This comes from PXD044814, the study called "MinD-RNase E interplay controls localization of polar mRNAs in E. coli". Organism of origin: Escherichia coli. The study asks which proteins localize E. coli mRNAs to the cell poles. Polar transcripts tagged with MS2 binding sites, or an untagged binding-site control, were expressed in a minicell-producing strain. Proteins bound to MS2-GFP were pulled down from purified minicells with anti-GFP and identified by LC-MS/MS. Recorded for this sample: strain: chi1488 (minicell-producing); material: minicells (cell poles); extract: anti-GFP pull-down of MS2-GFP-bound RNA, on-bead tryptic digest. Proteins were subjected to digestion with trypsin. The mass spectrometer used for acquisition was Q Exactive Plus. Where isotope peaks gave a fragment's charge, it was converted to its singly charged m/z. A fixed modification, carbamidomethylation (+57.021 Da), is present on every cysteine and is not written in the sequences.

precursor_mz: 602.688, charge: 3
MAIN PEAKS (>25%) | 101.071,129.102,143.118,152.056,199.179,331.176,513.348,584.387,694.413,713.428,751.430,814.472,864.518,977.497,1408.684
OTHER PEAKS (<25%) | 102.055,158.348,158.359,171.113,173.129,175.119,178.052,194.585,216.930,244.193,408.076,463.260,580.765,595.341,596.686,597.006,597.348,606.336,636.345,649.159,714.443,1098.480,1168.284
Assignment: (pyro)-QLEKIVGLQTEAPLKR, 0.99
Elemental formula: C81H140N22O24
From protein: Formate acetyltransferase 1 (pflB, P09373)
Organism: Escherichia coli
Peaks accounted for:
101.071 Imm-Q
102.055 Imm-E
143.118 int(GL-CO)
171.113 int(GL)
175.119 y1
463.260 y8-NH3 2+
513.348 y4
584.387 y5
595.341 b5
596.686 p-H2O 3+
597.006 p-NH3 3+
597.348 y11-H2O 2+
694.413 b6
713.428 y6
751.430 b7
814.472 y7
864.518 b8